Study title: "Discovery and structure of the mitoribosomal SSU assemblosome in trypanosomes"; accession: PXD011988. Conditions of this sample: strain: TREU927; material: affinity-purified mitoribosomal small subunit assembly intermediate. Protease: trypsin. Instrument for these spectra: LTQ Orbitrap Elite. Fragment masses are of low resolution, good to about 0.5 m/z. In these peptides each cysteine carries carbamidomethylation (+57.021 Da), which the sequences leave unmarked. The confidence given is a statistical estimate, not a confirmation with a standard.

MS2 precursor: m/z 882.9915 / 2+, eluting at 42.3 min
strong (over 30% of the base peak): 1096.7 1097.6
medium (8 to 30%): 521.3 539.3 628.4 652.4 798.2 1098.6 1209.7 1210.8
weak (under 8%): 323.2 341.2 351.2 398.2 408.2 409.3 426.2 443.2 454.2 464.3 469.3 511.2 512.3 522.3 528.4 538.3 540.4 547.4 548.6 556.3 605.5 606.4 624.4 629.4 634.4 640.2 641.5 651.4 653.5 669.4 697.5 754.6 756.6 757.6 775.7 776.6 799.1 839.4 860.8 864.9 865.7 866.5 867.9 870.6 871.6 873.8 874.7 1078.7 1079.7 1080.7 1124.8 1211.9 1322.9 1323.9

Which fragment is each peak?
- 426.2: b5-NH3
- 443.2: b5
- 528.4: a6
- 538.3: b6-H2O
- 539.3: b6-NH3
- 540.4: b6-NH3 13C
- 556.3: b6
- 605.5: y10(2+)
- 628.4: y5
- 629.4: y5 13C
- 641.5: a7
- 651.4: b7-H2O
- 652.4: b7-NH3
- 653.5: b7-NH3 13C
- 669.4: b7
- 754.6: y13(2+)
- 756.6: y6
- 757.6: y6 13C
- 798.2: y14(2+)
- 870.6: y7
- 871.6: y7 13C
- 1078.7: y9-H2O
- 1079.7: y9-NH3
- 1080.7: y9-NH3 13C
- 1096.7: y9
- 1097.6: y9 13C
- 1209.7: y10
- 1210.8: y10 13C
- 1322.9: y11
- 1323.9: y11 13C

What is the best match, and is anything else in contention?
GISNALLPENKPWLGR 99%

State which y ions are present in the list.
y5, y6, y7, y9, y10, y11, y13 and y14.

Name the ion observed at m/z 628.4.
m/z 628.4 is identified as y5, representing the last 5 residues (PWLGR), charge 1+.

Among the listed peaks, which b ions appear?
b5, b6 and b7.